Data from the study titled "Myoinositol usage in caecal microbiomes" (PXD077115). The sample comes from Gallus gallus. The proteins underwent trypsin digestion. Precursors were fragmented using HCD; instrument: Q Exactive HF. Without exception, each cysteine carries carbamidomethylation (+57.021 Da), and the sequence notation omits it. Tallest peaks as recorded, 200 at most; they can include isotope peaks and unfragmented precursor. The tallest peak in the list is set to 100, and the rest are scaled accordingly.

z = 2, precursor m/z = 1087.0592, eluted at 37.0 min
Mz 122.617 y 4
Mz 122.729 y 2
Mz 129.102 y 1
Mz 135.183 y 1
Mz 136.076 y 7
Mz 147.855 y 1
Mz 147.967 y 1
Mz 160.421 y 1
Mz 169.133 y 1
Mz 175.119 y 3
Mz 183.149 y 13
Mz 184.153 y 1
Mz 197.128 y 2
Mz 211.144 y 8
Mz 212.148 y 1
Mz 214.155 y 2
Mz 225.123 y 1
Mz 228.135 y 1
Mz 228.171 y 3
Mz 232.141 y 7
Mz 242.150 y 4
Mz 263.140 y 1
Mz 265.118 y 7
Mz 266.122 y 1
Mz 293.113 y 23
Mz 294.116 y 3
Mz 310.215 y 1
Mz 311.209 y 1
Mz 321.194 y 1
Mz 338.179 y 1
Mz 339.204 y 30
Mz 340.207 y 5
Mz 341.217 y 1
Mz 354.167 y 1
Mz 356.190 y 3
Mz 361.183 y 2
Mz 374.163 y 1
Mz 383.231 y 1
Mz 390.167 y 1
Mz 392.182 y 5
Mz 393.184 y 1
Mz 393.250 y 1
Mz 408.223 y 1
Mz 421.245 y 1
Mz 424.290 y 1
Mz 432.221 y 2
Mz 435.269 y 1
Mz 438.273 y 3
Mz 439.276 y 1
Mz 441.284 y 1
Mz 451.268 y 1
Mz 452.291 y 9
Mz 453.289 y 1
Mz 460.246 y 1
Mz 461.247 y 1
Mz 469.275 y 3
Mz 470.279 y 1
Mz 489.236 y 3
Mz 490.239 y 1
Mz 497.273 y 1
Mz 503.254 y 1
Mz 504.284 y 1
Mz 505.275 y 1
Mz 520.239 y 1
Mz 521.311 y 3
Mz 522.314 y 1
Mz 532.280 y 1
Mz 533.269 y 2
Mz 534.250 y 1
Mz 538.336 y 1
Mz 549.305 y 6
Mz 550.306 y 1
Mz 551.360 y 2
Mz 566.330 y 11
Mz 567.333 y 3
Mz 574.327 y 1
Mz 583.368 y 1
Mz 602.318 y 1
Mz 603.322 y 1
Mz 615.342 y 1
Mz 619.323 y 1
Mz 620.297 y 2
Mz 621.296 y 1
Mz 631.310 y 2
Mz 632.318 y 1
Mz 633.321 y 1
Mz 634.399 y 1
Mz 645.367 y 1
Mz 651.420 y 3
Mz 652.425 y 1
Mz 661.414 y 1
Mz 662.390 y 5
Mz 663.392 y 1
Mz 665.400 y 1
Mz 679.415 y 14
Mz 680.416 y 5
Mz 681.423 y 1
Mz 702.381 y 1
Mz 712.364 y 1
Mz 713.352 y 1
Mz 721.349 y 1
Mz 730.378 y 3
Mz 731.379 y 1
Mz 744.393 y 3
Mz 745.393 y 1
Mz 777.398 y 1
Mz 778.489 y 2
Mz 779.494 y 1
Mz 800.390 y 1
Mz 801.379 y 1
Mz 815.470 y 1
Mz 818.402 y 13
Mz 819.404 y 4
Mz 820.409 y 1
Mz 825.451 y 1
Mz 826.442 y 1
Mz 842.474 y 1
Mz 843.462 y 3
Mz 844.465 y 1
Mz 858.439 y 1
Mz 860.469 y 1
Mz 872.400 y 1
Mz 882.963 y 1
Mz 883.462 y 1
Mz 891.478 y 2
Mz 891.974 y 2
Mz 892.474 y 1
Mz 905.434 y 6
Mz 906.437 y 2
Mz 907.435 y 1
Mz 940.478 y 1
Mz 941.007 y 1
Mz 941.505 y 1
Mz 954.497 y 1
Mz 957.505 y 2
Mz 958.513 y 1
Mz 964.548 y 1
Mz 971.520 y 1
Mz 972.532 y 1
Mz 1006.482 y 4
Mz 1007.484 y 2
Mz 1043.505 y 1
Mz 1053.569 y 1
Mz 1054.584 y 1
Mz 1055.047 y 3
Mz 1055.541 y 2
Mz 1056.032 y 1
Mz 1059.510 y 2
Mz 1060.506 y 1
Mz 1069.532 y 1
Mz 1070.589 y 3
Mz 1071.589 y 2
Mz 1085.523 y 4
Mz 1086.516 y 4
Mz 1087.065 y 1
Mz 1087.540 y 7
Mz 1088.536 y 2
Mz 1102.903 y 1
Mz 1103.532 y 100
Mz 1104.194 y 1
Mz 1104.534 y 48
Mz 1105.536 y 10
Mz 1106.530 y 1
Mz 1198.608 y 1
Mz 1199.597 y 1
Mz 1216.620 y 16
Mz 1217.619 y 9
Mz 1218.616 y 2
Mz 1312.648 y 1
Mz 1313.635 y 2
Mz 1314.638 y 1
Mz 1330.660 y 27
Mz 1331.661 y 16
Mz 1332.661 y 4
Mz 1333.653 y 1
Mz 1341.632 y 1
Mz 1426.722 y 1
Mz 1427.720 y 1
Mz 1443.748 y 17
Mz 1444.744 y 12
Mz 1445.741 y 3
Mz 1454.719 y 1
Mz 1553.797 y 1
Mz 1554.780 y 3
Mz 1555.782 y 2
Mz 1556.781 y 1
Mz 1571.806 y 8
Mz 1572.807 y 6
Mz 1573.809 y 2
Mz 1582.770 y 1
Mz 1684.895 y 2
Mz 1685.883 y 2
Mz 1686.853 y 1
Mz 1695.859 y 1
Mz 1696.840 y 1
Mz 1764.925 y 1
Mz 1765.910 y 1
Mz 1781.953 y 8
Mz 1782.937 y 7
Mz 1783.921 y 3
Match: YEVPIQLNLPTSPTSTAEGR 99%
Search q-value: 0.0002
Organism: Gallus gallus
Measured neutral mass: 2172.104 Da
Order not shown by the fragments: Y1-E2
Annotation:
175.119,y_1 +R
232.141,y_2 +G
361.183,y_3 +E
432.221,y_4 +A
533.269,y_5 +T
620.297,y_6 +S
721.349,y_7 +T
818.402,y_8 +P
905.434,y_9 +S
1006.482,y_10 +T
1103.532,y_11 +P
1216.620,y_12 +L
1330.660,y_13 +N
1443.748,y_14 +L
1571.806,y_15 +Q
1684.895,y_16 +I
1781.953,y_17 +P
891.478,y_17++
941.007,y_18++ +V
293.113,b_2 +YE
392.182,b_3 +V
489.236,b_4 +P
602.318,b_5 +I
730.378,b_6 +Q
843.462,b_7 +L
957.505,b_8 +N
1070.589,b_9 +L
800.390,y_8-H2O
801.379,y_8-NH3
1198.608,y_12-H2O
1312.648,y_13-H2O
1313.635,y_13-NH3
1426.722,y_14-NH3
1554.780,y_15-NH3
777.398,y_15-H2O++
1764.925,y_17-NH3
882.963,y_17-NH3++
712.364,b_6-H2O
713.352,b_6-NH3
825.451,b_7-H2O
826.442,b_7-NH3
940.478,b_8-NH3
1053.569,b_9-NH3
265.118,a_2
574.327,a_5
702.381,a_6
815.470,a_7
1087.065,parent++
169.133,int(VP-CO)
183.149,int(PI-CO)
197.128,int(VP)
211.144,int(PI)
214.155,int(IQ-CO)
228.135,int(LN)
242.150,int(IQ)
310.215,int(VPI)
339.204,int(PIQ)
341.217,int(LNL)
438.273,int(VPIQ)
452.291,int(PIQL)
469.275,int(IQLN)
566.330,int(PIQLN)
679.415,int(PIQLNL)
136.076,Y immonium
184.153,int(PI-CO) iso1
212.148,int(PI) iso1
266.122,a_2 iso1
294.116,b_2 iso1
340.207,int(PIQ) iso1
393.184,b_3 iso1
439.276,int(VPIQ) iso1
470.279,int(IQLN) iso1
490.239,b_4 iso1
567.333,int(PIQLN) iso1
603.322,b_5 iso1
621.296,y_6 iso1
680.416,int(PIQLNL) iso1
681.423,int(PIQLNL) iso2
731.379,b_6 iso1
819.404,y_8 iso1
820.409,y_8 iso2
844.465,b_7 iso1
883.462,y_17-NH3++ iso1
891.974,y_17++ iso1
892.474,y_17++ iso2
906.437,y_9 iso1
907.435,y_9 iso2
941.505,y_18++ iso1
958.513,b_8 iso1
1007.484,y_10 iso1
1071.589,b_9 iso1
1104.534,y_11 iso1
1105.536,y_11 iso2
1106.530,y_11 iso3
1217.619,y_12 iso1
1218.616,y_12 iso2
1314.638,y_13-NH3 iso1
1331.661,y_13 iso1
1332.661,y_13 iso2
1333.653,y_13 iso3
1427.720,y_14-NH3 iso1
1444.744,y_14 iso1
1445.741,y_14 iso2
1555.782,y_15-NH3 iso1
1556.781,y_15-NH3 iso2
1572.807,y_15 iso1
1573.809,y_15 iso2